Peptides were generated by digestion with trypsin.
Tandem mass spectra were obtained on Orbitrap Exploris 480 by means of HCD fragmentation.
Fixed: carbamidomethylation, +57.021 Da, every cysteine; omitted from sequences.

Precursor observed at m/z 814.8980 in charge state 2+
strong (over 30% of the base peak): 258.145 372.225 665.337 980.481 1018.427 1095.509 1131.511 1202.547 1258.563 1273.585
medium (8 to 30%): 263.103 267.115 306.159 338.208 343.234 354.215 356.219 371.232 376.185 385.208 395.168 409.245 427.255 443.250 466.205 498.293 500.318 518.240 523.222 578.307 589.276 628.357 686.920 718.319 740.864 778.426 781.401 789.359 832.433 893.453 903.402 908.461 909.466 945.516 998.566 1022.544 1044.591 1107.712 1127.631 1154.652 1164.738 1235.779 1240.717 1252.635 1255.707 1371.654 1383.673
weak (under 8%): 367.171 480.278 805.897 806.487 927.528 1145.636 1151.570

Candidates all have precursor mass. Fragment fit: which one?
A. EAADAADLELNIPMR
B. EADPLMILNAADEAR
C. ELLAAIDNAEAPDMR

C, i.e. ELLAAIDNAEAPDMR.

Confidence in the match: 0.99
Fragment matches: 306.159 = y2; 338.208 = b3-H2O; 356.219 = b3; 409.245 = b4-H2O; 427.255 = b4; 480.278 = b5-H2O; 498.293 = b5; 518.240 = y4; 589.276 = y5; 718.319 = y6; 789.359 = y7; 805.897 = parent-H2O^2; 903.402 = y8; 1018.427 = y9; 1131.511 = y10; 1202.547 = y11; 1273.585 = y12